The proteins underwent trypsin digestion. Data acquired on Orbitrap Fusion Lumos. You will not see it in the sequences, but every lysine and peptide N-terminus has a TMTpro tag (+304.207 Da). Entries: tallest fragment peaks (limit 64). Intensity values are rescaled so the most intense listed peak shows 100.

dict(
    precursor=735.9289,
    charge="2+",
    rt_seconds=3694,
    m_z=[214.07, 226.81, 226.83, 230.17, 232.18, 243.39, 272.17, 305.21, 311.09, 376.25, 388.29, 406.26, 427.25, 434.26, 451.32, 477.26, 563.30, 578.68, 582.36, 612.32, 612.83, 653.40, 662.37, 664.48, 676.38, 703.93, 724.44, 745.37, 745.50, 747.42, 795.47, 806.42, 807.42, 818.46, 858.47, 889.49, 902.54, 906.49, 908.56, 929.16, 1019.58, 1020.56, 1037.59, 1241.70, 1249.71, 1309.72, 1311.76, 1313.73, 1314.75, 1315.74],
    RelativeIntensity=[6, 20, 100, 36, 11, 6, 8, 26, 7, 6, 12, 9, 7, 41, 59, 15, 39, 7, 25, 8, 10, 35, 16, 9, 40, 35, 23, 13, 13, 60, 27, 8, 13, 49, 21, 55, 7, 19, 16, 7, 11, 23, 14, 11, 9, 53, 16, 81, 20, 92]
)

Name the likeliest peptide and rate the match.
EELAAAMK, fairly high or EEIAAAMK, very low
The I/L forms fit the peaks equally well.

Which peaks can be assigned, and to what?
451.32 -> y1, 582.36 -> y2, 653.40 -> y3, 724.44 -> y4, 795.47 -> y5, 908.56 -> y6, 1037.59 -> y7, 434.26 -> b1, 563.30 -> b2, 676.38 -> b3, 747.42 -> b4, 818.46 -> b5, 889.49 -> b6, 1019.58 -> y7-H2O, 406.26 -> a1, 305.21 -> intact tag

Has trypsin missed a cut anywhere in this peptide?
It has none.

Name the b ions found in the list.
b1, b2, b3, b4, b5 and b6.